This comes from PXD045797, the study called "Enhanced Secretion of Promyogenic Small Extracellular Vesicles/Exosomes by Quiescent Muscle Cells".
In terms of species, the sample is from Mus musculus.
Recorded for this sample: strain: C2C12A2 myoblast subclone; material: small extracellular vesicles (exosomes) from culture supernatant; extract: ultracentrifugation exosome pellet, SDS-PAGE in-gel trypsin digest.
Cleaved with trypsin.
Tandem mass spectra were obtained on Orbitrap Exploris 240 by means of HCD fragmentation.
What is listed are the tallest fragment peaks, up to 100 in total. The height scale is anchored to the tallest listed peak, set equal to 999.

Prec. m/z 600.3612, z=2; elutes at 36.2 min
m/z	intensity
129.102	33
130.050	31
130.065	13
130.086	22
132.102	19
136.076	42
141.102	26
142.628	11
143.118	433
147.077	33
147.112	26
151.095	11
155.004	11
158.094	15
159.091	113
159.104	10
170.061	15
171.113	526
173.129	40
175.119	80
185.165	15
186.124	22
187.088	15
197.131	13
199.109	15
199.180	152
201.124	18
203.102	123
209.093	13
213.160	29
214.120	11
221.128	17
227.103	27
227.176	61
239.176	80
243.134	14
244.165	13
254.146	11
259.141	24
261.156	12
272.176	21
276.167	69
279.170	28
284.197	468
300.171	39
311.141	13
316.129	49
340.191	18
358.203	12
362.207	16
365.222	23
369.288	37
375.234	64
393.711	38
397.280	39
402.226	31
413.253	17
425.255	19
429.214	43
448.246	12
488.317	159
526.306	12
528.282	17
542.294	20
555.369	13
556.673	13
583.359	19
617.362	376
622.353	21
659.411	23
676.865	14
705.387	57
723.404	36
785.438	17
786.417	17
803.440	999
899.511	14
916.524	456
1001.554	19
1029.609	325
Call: AVLLWELVTR
Chance of being right: 0.99
Modified residues: none; Calculated monoisotopic mass: 1198.7074 Da; Share of listed intensity explained: 82%; Cleavages seen: 8 of 9; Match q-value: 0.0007; Organism: Mus musculus; Residues whose order the peaks leave open: A1-V2
Peak annotations: 175.119 -> y1 | 276.167 -> y2 | 375.234 -> y3 | 488.317 -> y4 | 617.362 -> y5 | 803.440 -> y6 | 402.226 -> y6++ | 916.524 -> y7 | 1029.609 -> y8 | 171.113 -> b2 | 284.197 -> b3 | 397.280 -> b4 | 583.359 -> b5 | 158.094 -> y1-NH3 | 259.141 -> y2-NH3 | 786.417 -> y6-NH3 | 393.711 -> y6-NH3++ | 143.118 -> a2 | 369.288 -> a4 | 555.369 -> a5 | 173.129 -> VT-CO internal | 185.165 -> VL-CO internal | 199.180 -> LL-CO internal | 201.124 -> VT internal | 213.160 -> VL internal | 227.176 -> LL internal | 243.134 -> EL internal | 272.176 -> LW-CO internal | 300.171 -> LW internal | 316.129 -> WE internal | 413.253 -> LLW internal | 429.214 -> LWE internal | 528.282 -> WELV internal | 542.294 -> LLWE internal | 159.091 -> immonium W